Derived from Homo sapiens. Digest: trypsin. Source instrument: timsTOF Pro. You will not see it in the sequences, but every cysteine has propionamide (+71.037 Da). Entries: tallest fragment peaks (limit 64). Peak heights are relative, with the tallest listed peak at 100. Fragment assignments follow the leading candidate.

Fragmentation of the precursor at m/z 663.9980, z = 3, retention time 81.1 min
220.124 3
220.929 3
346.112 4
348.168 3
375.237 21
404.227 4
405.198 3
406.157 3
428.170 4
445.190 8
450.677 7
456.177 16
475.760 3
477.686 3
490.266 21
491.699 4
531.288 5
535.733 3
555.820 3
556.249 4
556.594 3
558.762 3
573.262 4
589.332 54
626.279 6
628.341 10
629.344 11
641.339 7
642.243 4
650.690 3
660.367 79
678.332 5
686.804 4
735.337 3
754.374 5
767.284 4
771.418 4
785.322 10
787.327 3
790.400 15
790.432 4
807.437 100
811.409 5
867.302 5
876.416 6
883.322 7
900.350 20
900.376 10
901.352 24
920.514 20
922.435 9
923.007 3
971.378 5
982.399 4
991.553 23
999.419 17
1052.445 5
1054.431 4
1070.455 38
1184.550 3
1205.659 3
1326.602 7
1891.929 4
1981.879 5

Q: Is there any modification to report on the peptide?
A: None.

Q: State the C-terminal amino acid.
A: R, arginine.

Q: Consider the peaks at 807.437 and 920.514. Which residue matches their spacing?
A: Observed 113.077, residue mass 113.084, matched to leucine or isoleucine (L/I).

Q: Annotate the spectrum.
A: {"375.237": "y3", "404.227": "y7²⁺", "445.190": "b4", "490.266": "y4", "589.332": "y5", "626.279": "internal PNEDVA", "660.367": "y6", "785.322": "b7", "790.400": "y7-NH3", "807.437": "y7", "883.322": "b8-NH3", "900.350": "b8", "920.514": "y8", "982.399": "b9-NH3", "991.553": "y9", "999.419": "b9", "1052.445": "b10-H2O", "1070.455": "b10", "1205.659": "y11"}

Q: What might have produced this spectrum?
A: VGCNPNEDVAIFAVDSLR
Estimated confidence: confident
Could also be: n/a